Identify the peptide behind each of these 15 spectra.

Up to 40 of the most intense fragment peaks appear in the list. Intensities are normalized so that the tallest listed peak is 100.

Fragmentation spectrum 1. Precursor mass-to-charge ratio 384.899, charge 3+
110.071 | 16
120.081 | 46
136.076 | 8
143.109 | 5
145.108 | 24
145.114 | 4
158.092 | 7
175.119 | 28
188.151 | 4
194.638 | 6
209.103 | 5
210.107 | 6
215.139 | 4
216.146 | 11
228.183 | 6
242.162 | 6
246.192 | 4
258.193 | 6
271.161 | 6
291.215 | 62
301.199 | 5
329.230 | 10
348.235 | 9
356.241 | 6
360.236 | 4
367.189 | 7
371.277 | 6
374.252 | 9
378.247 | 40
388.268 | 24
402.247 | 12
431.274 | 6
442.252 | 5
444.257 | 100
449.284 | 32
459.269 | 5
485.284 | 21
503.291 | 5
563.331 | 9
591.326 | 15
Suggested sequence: (+144.10)-ALDFIASK(+144.10) (firm)
Marked peaks:
120.081	immonium F
145.108	whole tag
188.151	a1+
216.146	b1+
291.215	y1+
329.230	b2+
360.236	y2-H2O+
378.247	y2+
431.274	y3-H2O+
444.257	b3+
449.284	y3+
563.331	a4+
591.326	b4+

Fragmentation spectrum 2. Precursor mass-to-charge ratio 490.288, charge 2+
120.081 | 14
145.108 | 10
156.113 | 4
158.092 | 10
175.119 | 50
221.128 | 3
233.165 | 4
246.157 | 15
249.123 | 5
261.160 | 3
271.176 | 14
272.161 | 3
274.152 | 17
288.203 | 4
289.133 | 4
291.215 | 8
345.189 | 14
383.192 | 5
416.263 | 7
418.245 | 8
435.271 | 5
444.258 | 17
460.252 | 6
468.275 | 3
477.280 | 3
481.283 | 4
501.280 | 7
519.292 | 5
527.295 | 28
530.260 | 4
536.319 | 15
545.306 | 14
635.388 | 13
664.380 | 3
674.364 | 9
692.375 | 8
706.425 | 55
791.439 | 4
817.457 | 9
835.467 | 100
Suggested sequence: (+144.10)-EAVTFLR (firm)
Marked peaks:
120.081	immonium F
145.108	whole tag
158.092	y1-NH3+
175.119	y1+
221.128	TF-CO internal
233.165	FL-CO internal
246.157	a1+
249.123	TF internal
261.160	FL internal
271.176	y2-NH3+
272.161	AVT internal
274.152	b1+
288.203	y2+
345.189	b2+
416.263	a3+
418.245	y3-NH3+
435.271	y3+
444.258	b3+
481.283	p-H2O++
519.292	y4-NH3+
527.295	b4-H2O+
536.319	y4+
545.306	b4+
635.388	y5+
664.380	a5+
674.364	b5-H2O+
692.375	b5+
706.425	y6+

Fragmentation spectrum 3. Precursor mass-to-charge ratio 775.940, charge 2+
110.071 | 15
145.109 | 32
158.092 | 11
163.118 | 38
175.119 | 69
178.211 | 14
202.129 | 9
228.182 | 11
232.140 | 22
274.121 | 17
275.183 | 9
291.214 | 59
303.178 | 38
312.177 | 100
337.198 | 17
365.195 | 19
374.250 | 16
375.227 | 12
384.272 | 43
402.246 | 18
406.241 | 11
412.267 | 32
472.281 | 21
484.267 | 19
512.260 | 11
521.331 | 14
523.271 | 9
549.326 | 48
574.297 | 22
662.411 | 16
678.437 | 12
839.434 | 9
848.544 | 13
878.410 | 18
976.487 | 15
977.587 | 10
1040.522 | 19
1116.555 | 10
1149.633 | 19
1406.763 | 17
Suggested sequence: (+144.10)-SAVGDEGLK(+144.10)DK(+144.10) (firm)
Marked peaks:
145.109	whole tag
232.140	b1+
275.183	a2+
291.214	y1+
303.178	b2+
374.250	a3+
402.246	b3+
406.241	y2+
574.297	b5+
678.437	y3+
848.544	y5+
977.587	y6+
1149.633	y8+

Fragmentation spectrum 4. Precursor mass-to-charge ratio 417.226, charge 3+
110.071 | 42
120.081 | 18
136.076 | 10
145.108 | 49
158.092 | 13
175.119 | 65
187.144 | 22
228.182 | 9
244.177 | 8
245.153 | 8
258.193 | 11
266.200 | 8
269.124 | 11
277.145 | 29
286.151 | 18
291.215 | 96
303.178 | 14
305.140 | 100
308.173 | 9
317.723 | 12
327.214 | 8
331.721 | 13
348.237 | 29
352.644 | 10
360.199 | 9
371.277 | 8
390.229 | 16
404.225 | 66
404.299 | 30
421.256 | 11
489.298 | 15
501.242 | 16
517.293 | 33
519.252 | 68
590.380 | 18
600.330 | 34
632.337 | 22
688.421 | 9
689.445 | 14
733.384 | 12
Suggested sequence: (+144.10)-C(+57.02)LVTLDTQR (firm)
Marked peaks:
145.108	whole tag
158.092	y1-NH3+
175.119	y1+
277.145	a1+
286.151	y2-NH3+
303.178	y2+
305.140	b1+
390.229	a2+
404.225	y3+
489.298	a3+
501.242	y4-H2O+
517.293	b3+
519.252	y4+
600.330	b4-H2O+
632.337	y5+
733.384	y6+

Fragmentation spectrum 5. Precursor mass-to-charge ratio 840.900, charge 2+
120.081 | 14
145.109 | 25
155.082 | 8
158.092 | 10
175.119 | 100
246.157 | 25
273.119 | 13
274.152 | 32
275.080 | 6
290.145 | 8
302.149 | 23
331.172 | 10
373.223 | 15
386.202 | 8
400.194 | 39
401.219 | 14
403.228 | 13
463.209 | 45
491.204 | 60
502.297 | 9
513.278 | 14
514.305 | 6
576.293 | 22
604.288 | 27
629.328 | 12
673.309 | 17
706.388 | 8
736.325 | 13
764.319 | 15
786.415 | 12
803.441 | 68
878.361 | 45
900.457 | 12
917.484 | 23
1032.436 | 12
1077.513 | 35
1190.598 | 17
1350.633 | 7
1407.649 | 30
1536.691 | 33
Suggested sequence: (+144.10)-EGC(+57.02)LC(+57.02)NPGFVLDR (firm)
Marked peaks:
120.081	immonium F
145.109	whole tag
155.082	PG internal
158.092	y1-NH3+
175.119	y1+
246.157	a1+
273.119	y2-NH3+
274.152	b1+
275.080	C(+57.02)N internal
290.145	y2+
302.149	PGF internal
331.172	b2+
386.202	y3-NH3+
401.219	PGFV internal
403.228	y3+
463.209	a3+
491.204	b3+
502.297	y4+
514.305	PGFVL internal
576.293	a4+
604.288	b4+
629.328	PGFVLD internal
706.388	y6+
736.325	a5+
764.319	b5+
786.415	y7-NH3+
803.441	y7+
878.361	b6+
900.457	y8-NH3+
917.484	y8+
1032.436	b8+
1077.513	y9+
1190.598	y10+
1350.633	y11+
1407.649	y12+

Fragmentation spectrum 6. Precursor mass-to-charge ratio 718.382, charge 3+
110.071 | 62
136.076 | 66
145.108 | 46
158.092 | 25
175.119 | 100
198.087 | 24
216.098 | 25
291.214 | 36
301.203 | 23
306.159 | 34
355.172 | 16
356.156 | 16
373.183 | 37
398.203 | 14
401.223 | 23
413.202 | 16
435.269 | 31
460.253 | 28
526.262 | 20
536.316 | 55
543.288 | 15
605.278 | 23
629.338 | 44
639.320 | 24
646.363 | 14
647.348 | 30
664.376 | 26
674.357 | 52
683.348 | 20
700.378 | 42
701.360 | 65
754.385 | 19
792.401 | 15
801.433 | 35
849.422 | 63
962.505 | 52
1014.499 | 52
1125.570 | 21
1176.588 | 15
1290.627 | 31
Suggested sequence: (+144.10)-LSDYFPK(+144.10)PYPNPEAAR (good)
Marked peaks:
136.076	immonium Y
145.108	whole tag
158.092	y1-NH3+
175.119	y1+
460.253	b3+
526.262	y5-NH3+
543.288	y5+
639.320	y6-H2O+
700.378	b9++
754.385	y7+
849.422	b6-H2O+
1014.499	y9+

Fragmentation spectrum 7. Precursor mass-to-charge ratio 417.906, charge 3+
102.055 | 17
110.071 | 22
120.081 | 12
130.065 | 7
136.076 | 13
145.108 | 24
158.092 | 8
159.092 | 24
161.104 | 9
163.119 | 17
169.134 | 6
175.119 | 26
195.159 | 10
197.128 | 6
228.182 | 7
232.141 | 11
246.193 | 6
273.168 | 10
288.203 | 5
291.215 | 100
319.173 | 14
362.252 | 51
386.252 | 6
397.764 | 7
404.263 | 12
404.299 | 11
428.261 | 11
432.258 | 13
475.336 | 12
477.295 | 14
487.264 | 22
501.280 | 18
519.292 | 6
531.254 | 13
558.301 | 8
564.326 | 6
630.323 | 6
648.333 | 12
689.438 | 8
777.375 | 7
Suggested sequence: (+144.10)-SSISEELAK(+144.10) (firm)
Marked peaks:
102.055	immonium E
145.108	whole tag
232.141	b1+
291.215	y1+
319.173	b2+
362.252	y2+
404.263	a3+
432.258	b3+
475.336	y3+
501.280	b4-H2O+
519.292	b4+
630.323	b5-H2O+
648.333	b5+
777.375	b6+

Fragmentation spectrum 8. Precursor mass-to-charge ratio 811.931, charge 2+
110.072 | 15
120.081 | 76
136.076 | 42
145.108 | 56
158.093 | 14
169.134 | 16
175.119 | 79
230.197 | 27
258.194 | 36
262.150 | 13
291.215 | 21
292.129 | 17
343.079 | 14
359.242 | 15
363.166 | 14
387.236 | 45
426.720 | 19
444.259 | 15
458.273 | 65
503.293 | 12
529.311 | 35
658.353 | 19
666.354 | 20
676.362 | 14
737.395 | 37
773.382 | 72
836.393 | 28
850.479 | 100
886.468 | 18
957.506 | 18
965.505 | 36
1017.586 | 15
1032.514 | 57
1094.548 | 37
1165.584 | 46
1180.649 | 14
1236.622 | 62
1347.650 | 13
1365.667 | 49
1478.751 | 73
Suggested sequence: (+144.10)-LEAAEDIAYQLSR (firm)
Marked peaks:
136.076	immonium Y
145.108	whole tag
158.093	y1-NH3+
175.119	y1+
230.197	a1+
258.194	b1+
262.150	y2+
292.129	YQ internal
359.242	a2+
363.166	AYQ internal
387.236	b2+
458.273	b3+
503.293	y4+
529.311	b4+
658.353	b5+
666.354	y5+
737.395	y6+
773.382	b6+
850.479	y7+
886.468	b7+
957.506	b8+
965.505	y8+
1094.548	y9+
1165.584	y10+
1236.622	y11+
1347.650	y12-H2O+
1365.667	y12+

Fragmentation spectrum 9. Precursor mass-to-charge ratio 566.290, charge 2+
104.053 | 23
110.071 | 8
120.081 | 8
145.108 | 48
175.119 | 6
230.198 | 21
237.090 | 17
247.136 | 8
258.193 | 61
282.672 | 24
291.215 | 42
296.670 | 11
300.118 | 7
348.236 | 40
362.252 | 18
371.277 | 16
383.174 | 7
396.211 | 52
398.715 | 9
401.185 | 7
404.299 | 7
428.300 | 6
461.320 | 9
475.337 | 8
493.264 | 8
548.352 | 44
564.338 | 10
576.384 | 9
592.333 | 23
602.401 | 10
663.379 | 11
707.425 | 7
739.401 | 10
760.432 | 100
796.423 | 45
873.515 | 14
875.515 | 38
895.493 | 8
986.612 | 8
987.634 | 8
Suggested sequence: (+144.10)-HNPVFGVMS (firm)
Marked peaks:
104.053	immonium M
110.071	immonium H
120.081	immonium F
145.108	whole tag
237.090	y2+
296.670	b4++
396.211	b2+
398.715	b6++
493.264	b3+
564.338	a4+
592.333	b4+
739.401	b5+
796.423	b6+
895.493	b7+

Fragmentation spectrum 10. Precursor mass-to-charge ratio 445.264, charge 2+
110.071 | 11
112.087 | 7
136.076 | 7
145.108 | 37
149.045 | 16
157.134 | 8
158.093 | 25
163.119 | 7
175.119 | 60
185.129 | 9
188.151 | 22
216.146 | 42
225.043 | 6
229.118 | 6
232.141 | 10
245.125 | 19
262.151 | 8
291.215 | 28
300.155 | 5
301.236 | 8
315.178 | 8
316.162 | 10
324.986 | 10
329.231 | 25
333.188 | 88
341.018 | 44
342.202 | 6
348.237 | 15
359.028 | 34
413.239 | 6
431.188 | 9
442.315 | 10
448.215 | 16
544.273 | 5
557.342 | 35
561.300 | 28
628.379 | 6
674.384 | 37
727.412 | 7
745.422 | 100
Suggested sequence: (+144.10)-AILDASR (firm)
Marked peaks:
112.087	immonium R-NH3
145.108	whole tag
158.093	y1-NH3+
175.119	y1+
188.151	a1+
216.146	b1+
229.118	LD internal
245.125	y2-NH3+
262.151	y2+
300.155	LDA internal
301.236	a2+
315.178	y3-H2O+
316.162	y3-NH3+
329.231	b2+
333.188	y3+
342.202	ILD internal
413.239	ILDA internal
431.188	y4-NH3+
442.315	b3+
448.215	y4+
544.273	y5-NH3+
557.342	b4+
561.300	y5+
628.379	b5+
674.384	y6+

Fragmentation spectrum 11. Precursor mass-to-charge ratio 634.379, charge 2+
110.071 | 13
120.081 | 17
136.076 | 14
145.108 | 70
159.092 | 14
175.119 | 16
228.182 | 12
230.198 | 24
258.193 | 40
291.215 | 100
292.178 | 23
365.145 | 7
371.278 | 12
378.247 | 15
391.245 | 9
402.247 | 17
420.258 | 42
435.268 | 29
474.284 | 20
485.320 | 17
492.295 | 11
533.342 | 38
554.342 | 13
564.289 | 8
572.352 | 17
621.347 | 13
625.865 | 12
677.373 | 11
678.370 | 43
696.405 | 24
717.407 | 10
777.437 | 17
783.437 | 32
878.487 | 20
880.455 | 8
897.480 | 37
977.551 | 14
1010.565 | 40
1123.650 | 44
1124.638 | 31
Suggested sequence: (+144.10)-LLNSYLEK(+144.10) (firm)
Marked peaks:
136.076	immonium Y
145.108	whole tag
230.198	a1+
258.193	b1+
291.215	y1+
365.145	NSY internal
371.278	b2+
402.247	y2-H2O+
420.258	y2+
485.320	b3+
533.342	y3+
554.342	b4-H2O+
572.352	b4+
625.865	p-NH3++
696.405	y4+
717.407	b5-H2O+
783.437	y5+
880.455	y6-NH3+
897.480	y6+
977.551	b7+
1010.565	y7+

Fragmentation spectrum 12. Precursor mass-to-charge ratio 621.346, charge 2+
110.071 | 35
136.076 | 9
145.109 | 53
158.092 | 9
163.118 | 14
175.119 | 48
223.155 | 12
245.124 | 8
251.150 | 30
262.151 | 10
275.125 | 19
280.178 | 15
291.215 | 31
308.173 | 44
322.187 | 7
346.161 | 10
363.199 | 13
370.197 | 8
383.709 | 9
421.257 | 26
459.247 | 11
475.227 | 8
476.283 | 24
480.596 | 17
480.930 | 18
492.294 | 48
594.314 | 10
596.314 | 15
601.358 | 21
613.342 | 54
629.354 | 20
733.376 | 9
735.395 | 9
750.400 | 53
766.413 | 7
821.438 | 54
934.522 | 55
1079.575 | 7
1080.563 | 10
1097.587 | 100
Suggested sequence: (+144.10)-YLAHHLTSR (firm)
Marked peaks:
110.071	immonium H
136.076	immonium Y
145.109	whole tag
158.092	y1-NH3+
175.119	y1+
223.155	HL-CO internal
245.124	y2-NH3+
251.150	HL internal
262.151	y2+
275.125	HH internal
280.178	a1+
308.173	b1+
322.187	LAH internal
346.161	AHH internal
363.199	y3+
383.709	b5++
421.257	b2+
459.247	LAHH internal
476.283	y4+
492.294	b3+
596.314	y5-NH3+
601.358	a4+
613.342	y5+
629.354	b4+
733.376	y6-NH3+
750.400	y6+
766.413	b5+
821.438	y7+
934.522	y8+

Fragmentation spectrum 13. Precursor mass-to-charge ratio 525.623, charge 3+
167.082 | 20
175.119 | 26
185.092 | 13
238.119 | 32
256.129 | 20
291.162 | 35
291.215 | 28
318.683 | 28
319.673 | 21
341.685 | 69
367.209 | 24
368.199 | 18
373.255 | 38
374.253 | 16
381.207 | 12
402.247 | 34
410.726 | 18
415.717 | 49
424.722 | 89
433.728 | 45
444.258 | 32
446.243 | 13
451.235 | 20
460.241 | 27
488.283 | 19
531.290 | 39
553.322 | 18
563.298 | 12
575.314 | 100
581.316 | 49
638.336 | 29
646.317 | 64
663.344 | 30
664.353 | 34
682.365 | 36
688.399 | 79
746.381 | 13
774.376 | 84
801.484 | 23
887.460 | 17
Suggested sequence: (+144.10)-SGLEDQLLSDVVR (firm)
Marked peaks:
175.119	y1+
373.255	y3+
374.253	a3+
402.247	b3+
488.283	y4+
531.290	b4+
575.314	y5+
646.317	b5+
688.399	y6+
746.381	a6+
774.376	b6+
801.484	y7+
887.460	b7+

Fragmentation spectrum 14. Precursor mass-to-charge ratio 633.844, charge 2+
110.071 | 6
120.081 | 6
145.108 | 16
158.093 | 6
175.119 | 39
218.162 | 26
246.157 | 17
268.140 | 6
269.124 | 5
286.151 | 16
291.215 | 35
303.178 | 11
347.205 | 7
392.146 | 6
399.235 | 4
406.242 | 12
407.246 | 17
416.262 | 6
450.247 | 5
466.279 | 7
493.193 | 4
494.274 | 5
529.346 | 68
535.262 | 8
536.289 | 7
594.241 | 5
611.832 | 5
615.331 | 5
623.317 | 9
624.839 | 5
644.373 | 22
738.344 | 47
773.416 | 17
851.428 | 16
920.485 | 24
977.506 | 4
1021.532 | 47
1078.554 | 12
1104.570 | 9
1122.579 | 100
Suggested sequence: (+144.10)-TTFEDLIQR (firm)
Marked peaks:
120.081	immonium F
145.108	whole tag
158.093	y1-NH3+
175.119	y1+
218.162	a1+
246.157	b1+
286.151	y2-NH3+
303.178	y2+
347.205	b2+
392.146	FED internal
399.235	y3-NH3+
416.262	y3+
466.279	a3+
493.193	TFED internal
494.274	b3+
529.346	y4+
623.317	b4+
624.839	p-H2O++
644.373	y5+
738.344	b5+
773.416	y6+
851.428	b6+
920.485	y7+
1021.532	y8+

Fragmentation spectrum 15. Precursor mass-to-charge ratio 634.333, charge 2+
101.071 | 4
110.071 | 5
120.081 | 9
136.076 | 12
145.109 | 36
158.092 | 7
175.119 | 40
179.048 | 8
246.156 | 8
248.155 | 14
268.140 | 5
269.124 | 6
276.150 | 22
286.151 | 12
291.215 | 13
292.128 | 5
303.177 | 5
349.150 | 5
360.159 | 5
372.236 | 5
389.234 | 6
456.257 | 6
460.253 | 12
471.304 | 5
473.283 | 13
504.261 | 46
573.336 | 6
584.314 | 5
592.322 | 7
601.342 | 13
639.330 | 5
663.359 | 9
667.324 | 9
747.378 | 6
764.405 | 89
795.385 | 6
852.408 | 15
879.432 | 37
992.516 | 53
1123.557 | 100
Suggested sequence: (+144.10)-MLDYQGLQR (firm)
Marked peaks:
101.071	immonium Q
136.076	immonium Y
145.109	whole tag
158.092	y1-NH3+
175.119	y1+
248.155	a1+
276.150	b1+
286.151	y2-NH3+
292.128	YQ internal
303.177	y2+
349.150	YQG internal
389.234	b2+
456.257	y4-NH3+
473.283	y4+
504.261	b3+
584.314	y5-NH3+
601.342	y5+
639.330	a4+
667.324	b4+
747.378	y6-NH3+
764.405	y6+
795.385	b5+
852.408	b6+
879.432	y7+
992.516	y8+

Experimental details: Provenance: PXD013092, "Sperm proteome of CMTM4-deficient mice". The specimen is from Mus musculus. Conditions of this sample: material: sperm; itraq mix: Cmtm4 knockout and wild type. The proteins underwent trypsin digestion. Tandem mass spectra were obtained on Q Exactive.